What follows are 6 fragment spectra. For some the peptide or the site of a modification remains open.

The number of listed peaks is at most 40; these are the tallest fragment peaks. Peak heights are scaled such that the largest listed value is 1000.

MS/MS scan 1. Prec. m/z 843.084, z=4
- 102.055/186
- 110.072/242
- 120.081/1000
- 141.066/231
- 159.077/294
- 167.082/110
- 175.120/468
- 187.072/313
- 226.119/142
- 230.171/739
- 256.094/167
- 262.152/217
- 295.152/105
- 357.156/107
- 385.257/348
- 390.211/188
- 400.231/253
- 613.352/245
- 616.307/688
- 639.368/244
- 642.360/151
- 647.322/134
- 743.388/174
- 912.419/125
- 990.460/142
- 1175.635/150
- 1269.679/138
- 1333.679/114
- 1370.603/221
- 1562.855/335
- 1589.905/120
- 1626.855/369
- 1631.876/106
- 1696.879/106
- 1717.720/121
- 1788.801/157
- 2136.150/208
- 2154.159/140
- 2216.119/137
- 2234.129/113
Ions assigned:
| m/z | ion |
|---|---|
| 175.12 | y_1 |
| 385.26 | y_3 |
| 642.36 | y_5 |
| 647.32 | b_4 |
| 990.46 | b_7 |
| 1370.60 | b_10 |
| 1717.72 | b_13-98 |
| 102.06 | immonium E |
| 110.07 | immonium H |
| 230.17 | whole tag |
Candidates:
#1 [TMT6plex]-SQSDLDDQHDYDS[Phospho]VASDEDT[Phospho]DQEPLR, 35%
#2 [TMT6plex]-SQSDLDDQHDYDSVAS[Phospho]DEDT[Phospho]DQEPLR, 30%
#3 [TMT6plex]-SQSDLDDQHDYDS[Phospho]VAS[Phospho]DEDTDQEPLR, 20%

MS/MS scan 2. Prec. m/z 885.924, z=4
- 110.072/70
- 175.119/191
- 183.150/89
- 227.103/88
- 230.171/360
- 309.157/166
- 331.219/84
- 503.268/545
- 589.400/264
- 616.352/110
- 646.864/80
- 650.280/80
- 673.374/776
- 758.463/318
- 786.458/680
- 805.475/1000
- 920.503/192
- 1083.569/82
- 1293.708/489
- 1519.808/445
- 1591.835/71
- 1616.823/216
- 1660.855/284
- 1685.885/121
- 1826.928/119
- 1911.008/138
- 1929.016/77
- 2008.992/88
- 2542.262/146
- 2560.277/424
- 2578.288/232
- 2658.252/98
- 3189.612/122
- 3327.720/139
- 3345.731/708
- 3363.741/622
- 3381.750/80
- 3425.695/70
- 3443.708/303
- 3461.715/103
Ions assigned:
| m/z | ion |
|---|---|
| 175.12 | y_1 |
| 589.40 | y_3 |
| 805.48 | y_5 |
| 646.86 | y_9^2+ |
| 331.22 | b_1 |
| 503.27 | b_3 |
| 616.35 | b_4 |
| 673.37 | b_5 |
| 786.46 | b_6 |
| 1591.84 | b_13 |
| 1660.86 | b_14-98 |
| 758.46 | a_6 |
| 309.16 | int(PPN) |
| 650.28 | int(PPNPED) |
| 230.17 | whole tag |
Candidates:
#1 [TMT6plex]-TGDLGIPPNPEDRS[Phospho]PS[Phospho]PEPIYNSEGK[TMT6plex]R, 85%
Bond coverage: 10 of 26

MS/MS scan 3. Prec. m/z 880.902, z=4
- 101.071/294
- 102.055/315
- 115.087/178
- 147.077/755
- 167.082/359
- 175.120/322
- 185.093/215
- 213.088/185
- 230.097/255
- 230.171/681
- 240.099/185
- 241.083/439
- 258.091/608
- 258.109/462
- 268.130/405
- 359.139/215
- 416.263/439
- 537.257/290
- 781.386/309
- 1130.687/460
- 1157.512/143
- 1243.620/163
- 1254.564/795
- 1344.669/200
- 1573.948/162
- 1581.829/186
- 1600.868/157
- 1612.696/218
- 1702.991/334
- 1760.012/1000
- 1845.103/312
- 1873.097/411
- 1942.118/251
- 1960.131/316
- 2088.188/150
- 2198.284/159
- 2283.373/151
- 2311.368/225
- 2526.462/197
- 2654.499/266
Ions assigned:
| m/z | ion |
|---|---|
| 175.12 | y_1 |
| 416.26 | y_3 |
| 781.39 | y_6 |
| 1157.51 | y_10 |
| 1254.56 | y_11 |
| 1612.70 | y_14 |
| 1243.62 | b_7-18 |
| 1344.67 | b_8-18 |
| 1581.83 | b_11-98 |
| 359.14 | int(PC[Carbamidomethyl]T) |
| 101.07 | immonium Q |
| 102.06 | immonium E |
| 230.17 | whole tag |
Candidates:
#1 [TMT6plex]-M[Oxidation]K[TMT6plex]SSS[Phospho]SVTTSETQPC[Carbamidomethyl]TPSSSDYSDLQR, 25%
#2 [TMT6plex]-M[Oxidation]K[TMT6plex]SS[Phospho]SSVTTSETQPC[Carbamidomethyl]TPSSSDYSDLQR, 25%
#3 [TMT6plex]-M[Oxidation]K[TMT6plex]S[Phospho]SSSVTTSETQPC[Carbamidomethyl]TPSSSDYSDLQR, 20%
#4 [TMT6plex]-M[Oxidation]K[TMT6plex]SSSS[Phospho]VTTSETQPC[Carbamidomethyl]TPSSSDYSDLQR, 10%

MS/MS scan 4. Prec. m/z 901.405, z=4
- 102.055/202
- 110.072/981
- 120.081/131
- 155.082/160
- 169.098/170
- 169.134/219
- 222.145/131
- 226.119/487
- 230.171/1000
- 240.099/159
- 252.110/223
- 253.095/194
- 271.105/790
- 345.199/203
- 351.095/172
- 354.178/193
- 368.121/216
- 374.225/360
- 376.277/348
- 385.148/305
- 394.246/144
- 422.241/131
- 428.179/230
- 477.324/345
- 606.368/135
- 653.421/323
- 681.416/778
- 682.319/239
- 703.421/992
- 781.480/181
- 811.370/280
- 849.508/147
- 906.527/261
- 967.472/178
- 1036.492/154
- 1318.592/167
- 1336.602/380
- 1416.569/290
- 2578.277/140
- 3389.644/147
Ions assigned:
| m/z | ion |
|---|---|
| 271.11 | y_2 |
| 385.15 | y_3 |
| 682.32 | y_6 |
| 345.20 | b_1 |
| 811.37 | b_5 |
| 967.47 | b_6 |
| 253.10 | y_2-18 |
| 368.12 | y_3-17 |
| 1036.49 | b_7-98 |
| 102.06 | immonium E |
| 110.07 | immonium H |
| 120.08 | immonium F |
| 230.17 | whole tag |
Candidates:
#1 [TMT6plex]-DTYSDRS[Phospho]GSSS[Phospho]PDSEITELK[TMT6plex]FPSINHD, 20%
#2 [TMT6plex]-DTYSDRSGSSS[Phospho]PDS[Phospho]EITELK[TMT6plex]FPSINHD, 10%
#3 [TMT6plex]-DTYSDRSGSS[Phospho]S[Phospho]PDSEITELK[TMT6plex]FPSINHD, 10%
#4 [TMT6plex]-DTYSDRSGS[Phospho]SS[Phospho]PDSEITELK[TMT6plex]FPSINHD, 10%

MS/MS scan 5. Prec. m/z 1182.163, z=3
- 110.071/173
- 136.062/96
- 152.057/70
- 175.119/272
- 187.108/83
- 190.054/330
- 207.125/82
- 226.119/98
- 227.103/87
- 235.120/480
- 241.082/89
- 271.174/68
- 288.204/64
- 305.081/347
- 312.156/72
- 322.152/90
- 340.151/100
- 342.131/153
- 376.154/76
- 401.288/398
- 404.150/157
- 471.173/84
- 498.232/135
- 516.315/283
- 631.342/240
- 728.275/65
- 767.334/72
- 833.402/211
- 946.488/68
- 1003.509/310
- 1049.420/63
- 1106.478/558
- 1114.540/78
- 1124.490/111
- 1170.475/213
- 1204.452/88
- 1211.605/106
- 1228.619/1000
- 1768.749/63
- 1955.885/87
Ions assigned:
| m/z | ion |
|---|---|
| 175.12 | y_1 |
| 288.20 | y_2 |
| 401.29 | y_3 |
| 516.32 | y_4 |
| 631.34 | y_5 |
| 833.40 | y_7 |
| 946.49 | y_8 |
| 1003.51 | y_9 |
| 1228.62 | y_11 |
| 1955.89 | y_17 |
| 190.05 | b_1 |
| 305.08 | b_2 |
| 404.15 | b_3 |
| 271.17 | y_2-17 |
| 1114.54 | y_10-17 |
| 241.08 | b_2-64 |
| 340.15 | b_3-64 |
| 1170.48 | b_10-98 |
| 1204.45 | b_10-64 |
| 376.15 | a_3 |
| 207.13 | int(PH-28) |
| 226.12 | int(QP) |
| 227.10 | int(PE) |
| 235.12 | int(PH) |
| 322.15 | int(PHS) |
| 342.13 | int(PED) |
| 471.17 | int(PEDE) |
| 498.23 | int(PERD) |
| 728.28 | int(PEDEEQ) |
| 110.07 | immonium H |
Candidates:
#1 [Acetyl]-M[Oxidation]DVAES[Phospho]PERDPHSPEDEEQPQGLSDDDILR, 75%
#2 [Acetyl]-M[Oxidation]DVAESPERDPHS[Phospho]PEDEEQPQGLSDDDILR, 15%

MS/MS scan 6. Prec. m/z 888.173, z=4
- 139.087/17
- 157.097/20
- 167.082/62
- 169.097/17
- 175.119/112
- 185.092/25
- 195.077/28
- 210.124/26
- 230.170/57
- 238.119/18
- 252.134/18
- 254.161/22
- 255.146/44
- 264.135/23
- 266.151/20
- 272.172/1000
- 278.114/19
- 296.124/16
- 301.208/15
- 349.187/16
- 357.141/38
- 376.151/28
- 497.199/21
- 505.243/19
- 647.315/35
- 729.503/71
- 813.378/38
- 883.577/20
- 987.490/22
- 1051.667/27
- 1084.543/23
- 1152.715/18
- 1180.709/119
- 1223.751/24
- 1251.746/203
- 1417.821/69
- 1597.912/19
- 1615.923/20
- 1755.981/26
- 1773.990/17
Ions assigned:
| m/z | ion |
|---|---|
| 175.12 | y_1 |
| 272.17 | y_2 |
| 647.32 | y_5 |
| 987.49 | y_9 |
| 1084.54 | y_10 |
| 301.21 | b_1 |
| 729.50 | b_3 |
| 883.58 | b_5 |
| 1051.67 | b_7 |
| 1180.71 | b_8 |
| 1251.75 | b_9 |
| 254.16 | y_2-18 |
| 255.15 | y_2-17 |
| 1417.82 | b_11-98 |
| 1615.92 | b_13-98 |
| 1773.99 | b_15-98 |
| 1152.72 | a_8 |
| 1223.75 | a_9 |
| 157.10 | int(SP-28) |
| 167.08 | int(SP-18) |
| 169.10 | int(PA) |
| 185.09 | int(SP) |
| 252.13 | int(PGP) |
| 266.15 | int(PPA) |
| 357.14 | int(PSGD) |
| 376.15 | int(PYD) |
| 230.17 | whole tag |
Candidates:
#1 [TMT6plex]-AAK[TMT6plex]PGPAEAPS[Phospho]PTASPSGDAS[Phospho]PPATAPYDPR, 50%
#2 [TMT6plex]-AAK[TMT6plex]PGPAEAPSPTAS[Phospho]PSGDAS[Phospho]PPATAPYDPR, 10%
#3 [TMT6plex]-AAK[TMT6plex]PGPAEAPS[Phospho]PTASPS[Phospho]GDASPPATAPYDPR, 10%
#4 [TMT6plex]-AAK[TMT6plex]PGPAEAPS[Phospho]PTAS[Phospho]PSGDASPPATAPYDPR, 5%

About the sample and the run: Origin (species): Homo sapiens. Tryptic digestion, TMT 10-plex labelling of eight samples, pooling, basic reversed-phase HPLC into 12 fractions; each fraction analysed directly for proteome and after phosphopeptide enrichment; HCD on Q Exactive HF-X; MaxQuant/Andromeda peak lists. The digesting enzyme was trypsin. The instrument was Q Exactive HF-X. Peaks come from MaxQuant's processed lists, in which most multiply charged fragments are given as 1+.